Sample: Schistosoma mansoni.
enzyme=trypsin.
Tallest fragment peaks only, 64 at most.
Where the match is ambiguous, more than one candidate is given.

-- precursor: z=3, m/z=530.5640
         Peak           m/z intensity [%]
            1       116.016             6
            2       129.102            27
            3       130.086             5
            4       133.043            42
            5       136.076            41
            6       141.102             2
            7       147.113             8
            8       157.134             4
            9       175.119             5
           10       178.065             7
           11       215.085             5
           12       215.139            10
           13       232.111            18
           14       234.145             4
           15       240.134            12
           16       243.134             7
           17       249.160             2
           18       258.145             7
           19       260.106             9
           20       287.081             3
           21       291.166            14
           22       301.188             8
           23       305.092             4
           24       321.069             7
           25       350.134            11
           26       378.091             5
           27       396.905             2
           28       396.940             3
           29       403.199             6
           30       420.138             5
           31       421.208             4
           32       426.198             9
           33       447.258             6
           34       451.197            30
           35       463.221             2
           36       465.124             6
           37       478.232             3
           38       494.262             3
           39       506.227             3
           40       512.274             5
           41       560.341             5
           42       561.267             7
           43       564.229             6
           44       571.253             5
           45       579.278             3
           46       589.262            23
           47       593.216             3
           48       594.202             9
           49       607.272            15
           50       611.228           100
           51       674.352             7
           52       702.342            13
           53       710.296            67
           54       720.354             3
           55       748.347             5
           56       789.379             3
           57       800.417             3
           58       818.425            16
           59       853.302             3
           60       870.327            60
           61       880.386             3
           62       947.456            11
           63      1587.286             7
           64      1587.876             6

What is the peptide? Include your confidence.
- EKGEYLC[Carbamidomethyl]VC[Carbamidomethyl]C[Carbamidomethyl]GSK (99%)

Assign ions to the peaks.
147.113  y1
234.145  y2
291.166  y3
451.197  y4
611.228  y5
710.296  y6
870.327  y7
258.145  b2
607.272  b5
720.354  b6
880.386  b7
129.102  y1-H2O
130.086  y1-NH3
593.216  y5-H2O
594.202  y5-NH3
853.302  y7-NH3
240.134  b2-H2O
426.198  b4-H2O
589.262  b5-H2O
702.342  b6-H2O
579.278  a5
232.111  internal C[Carbamidomethyl]V-CO
260.106  internal C[Carbamidomethyl]V
287.081  internal C[Carbamidomethyl]GS-H2O
305.092  internal C[Carbamidomethyl]GS
321.069  internal C[Carbamidomethyl]C[Carbamidomethyl]
350.134  internal GEY
378.091  internal C[Carbamidomethyl]C[Carbamidomethyl]G
420.138  internal C[Carbamidomethyl]VC[Carbamidomethyl]
463.221  internal GEYL
465.124  internal C[Carbamidomethyl]C[Carbamidomethyl]GS
478.232  internal KGEY
133.043  Imm-C(cam)
136.076  Imm-Y

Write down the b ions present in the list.
b2, b5, b6 and b7.

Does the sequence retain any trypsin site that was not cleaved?
No cut occurred after K2, so the count is 1.

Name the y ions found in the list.
y1, y2, y3, y4, y5, y6 and y7.